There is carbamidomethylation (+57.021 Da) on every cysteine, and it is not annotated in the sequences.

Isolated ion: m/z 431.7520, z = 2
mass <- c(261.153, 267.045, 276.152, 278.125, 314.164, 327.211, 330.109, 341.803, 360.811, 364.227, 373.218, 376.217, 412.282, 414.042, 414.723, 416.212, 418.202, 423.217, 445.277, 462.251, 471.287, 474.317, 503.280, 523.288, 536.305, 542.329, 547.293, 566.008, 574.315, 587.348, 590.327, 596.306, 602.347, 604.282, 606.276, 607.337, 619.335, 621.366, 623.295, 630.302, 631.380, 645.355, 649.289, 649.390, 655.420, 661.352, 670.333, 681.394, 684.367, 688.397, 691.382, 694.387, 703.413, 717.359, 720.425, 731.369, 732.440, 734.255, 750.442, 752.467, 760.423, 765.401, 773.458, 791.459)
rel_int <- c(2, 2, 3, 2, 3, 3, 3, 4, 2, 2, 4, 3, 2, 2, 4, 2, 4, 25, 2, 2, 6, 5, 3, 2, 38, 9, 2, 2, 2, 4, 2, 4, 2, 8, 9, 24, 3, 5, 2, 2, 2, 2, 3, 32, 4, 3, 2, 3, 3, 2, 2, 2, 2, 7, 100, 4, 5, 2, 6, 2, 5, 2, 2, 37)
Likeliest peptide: AAALLFEK
Confidence: high, 99%
Calculated mass: 861.4960 Da | Intensity explained: 56% | Cleavages seen: 6 of 7 | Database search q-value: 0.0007
Ions assigned:
| m/z | ion |
|---|---|
| 276.15 | y(2)+ |
| 423.22 | y(3)+ |
| 536.31 | y(4)+ |
| 649.39 | y(5)+ |
| 720.43 | y(6)+ |
| 791.46 | y(7)+ |
| 587.35 | b(6)+ |
| 631.38 | y(5)-H2O+ |
| 773.46 | y(7)-H2O+ |
| 445.28 | int. ALLF |
| 503.28 | int. LLFE |

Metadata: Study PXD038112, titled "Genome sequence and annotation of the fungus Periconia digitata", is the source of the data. The sample was sourced from Periconia digitata. Recorded for this sample: strain: Y3 (CNCM I-4278); material: mycelium. Proteins were cut into peptides with trypsin. The peptides were measured on timsTOF Pro.